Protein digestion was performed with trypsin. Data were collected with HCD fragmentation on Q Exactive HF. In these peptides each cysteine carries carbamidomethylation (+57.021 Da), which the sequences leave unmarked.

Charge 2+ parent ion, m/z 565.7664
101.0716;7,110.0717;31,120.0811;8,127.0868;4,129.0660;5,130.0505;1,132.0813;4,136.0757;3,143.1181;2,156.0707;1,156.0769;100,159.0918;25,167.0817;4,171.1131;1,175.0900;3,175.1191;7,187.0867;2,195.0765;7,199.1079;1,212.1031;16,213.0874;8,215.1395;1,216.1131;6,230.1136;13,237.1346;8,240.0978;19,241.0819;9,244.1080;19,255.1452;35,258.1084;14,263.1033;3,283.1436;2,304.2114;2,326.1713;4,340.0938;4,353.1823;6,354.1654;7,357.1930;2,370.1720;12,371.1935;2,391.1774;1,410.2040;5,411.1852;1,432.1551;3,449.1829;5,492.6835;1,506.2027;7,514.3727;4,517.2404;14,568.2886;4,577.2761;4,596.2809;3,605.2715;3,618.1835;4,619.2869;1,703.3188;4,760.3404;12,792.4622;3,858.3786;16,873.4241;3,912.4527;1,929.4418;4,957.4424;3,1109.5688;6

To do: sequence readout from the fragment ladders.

A neutral mass of 1129.518 Da follows from the precursor at m/z 565.7664 with charge 2+.

Beginning at water plus a proton (19.018), read the y ions from the C-terminus:
y1 156.0769: +137.0591 = H
y2 255.1452: +99.0683 = V
y3 370.1720: +115.0268 = D
y4 517.2404: +147.0684 = F
y5 703.3188: +186.0784 = W
y6 760.3404: +57.0216 = G
y7 873.4241: +113.0837 = L/I
MH+ - last y ion: 257.10 = a gap that fits A + W, or C(+57.02) + P, or E + Q (order open)

Reading the b ions from the N-terminus, with a proton (1.007) as the start:
b2 258.1084: +257.1011 = a gap that fits A + W, or C(+57.02) + P, or E + Q (order open)
b3 371.1935: +113.0851 = L/I

These steps get as far as [gap 257.1011]LGWFDVH, leaving the gaps open. Leu and Ile weigh the same, so both are written L.

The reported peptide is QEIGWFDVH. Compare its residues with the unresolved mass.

257.1011 Da is QE, whose residues add up to 257.101.
Peptide mass: 1129.519 Da (calculated).

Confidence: firm
Marked peaks: 156.0769 (y1+); 255.1452 (y2+); 110.0717 (immonium H); 159.0918 (immonium W); 240.0978 (b2-H2O+); 244.1080 (internal GW); 858.3786 (b7-H2O+); 258.1084 (b2+); 517.2404 (y4+); 230.1136 (a2+); 760.3404 (y6+); 370.1720 (y3+); 241.0819 (b2-NH3+); 237.1346 (y2-H2O+); 120.0811 (immonium F); 506.2027 (internal GWFD); 101.0716 (a1+); 354.1654 (b3-NH3+); 216.1131 (internal GW-CO); 353.1823 (b3-H2O+); 449.1829 (internal WFD); 410.2040 (b4-H2O+); 703.3188 (y5+); 596.2809 (b5-H2O+); 873.4241 (y7+); 957.4424 (b8-H2O+); 263.1033 (internal FD); 357.1930 (internal IGW); 371.1935 (b3+); 143.1181 (internal IG-CO); 171.1131 (internal IG); 391.1774 (internal GWF); 411.1852 (b4-NH3+)